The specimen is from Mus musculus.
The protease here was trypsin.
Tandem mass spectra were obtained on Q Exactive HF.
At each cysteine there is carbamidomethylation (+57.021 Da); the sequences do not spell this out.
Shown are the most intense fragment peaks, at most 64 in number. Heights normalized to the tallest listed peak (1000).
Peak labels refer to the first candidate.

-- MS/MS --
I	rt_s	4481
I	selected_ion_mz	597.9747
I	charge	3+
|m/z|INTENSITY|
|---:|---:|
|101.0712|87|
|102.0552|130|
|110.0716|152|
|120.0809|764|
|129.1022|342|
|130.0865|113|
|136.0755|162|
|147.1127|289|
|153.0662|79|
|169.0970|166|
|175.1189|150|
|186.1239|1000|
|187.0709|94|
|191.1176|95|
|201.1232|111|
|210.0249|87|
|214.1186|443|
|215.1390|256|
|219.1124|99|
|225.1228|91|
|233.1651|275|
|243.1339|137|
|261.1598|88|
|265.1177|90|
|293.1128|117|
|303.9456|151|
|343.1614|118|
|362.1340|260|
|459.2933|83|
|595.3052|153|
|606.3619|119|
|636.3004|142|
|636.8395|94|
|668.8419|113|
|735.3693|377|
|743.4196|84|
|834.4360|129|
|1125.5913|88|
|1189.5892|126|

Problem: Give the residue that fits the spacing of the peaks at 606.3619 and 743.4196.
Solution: The match is histidine (H): gap 137.0577, residue mass 137.0589.

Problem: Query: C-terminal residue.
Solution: Lysine, K.

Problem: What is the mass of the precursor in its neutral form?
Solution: 1790.902 Da, from (m/z − 1.00728) × 3.

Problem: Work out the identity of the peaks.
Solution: immonium Q 101.0712, immonium E 102.0552, immonium H 110.0716, immonium F 120.0809, y1-H2O 129.1022, y1-NH3 130.0865, y1 147.1127, a2 186.1239, internal-FA-CO 191.1176, b2 214.1186, internal-EL-CO 215.1390, internal-FA 219.1124, internal-EL-H2O 225.1228, internal-LF-CO 233.1651, internal-EL 243.1339, internal-LF 261.1598, b3 343.1614, y4 459.2933, y10^2 595.3052, y5 606.3619, y11-CH4SO^2 636.8395, y11^2 668.8419, y6 743.4196

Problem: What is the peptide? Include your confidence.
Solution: NVELFAEM[Oxidation]VHFQALK [0.99]

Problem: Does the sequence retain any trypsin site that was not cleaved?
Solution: Zero missed sites.

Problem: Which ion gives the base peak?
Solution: Ion a2 is the peak at m/z 186.1239: the first 2 residues (NV), charge 1+, minus CO.

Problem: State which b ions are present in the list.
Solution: b2 and b3.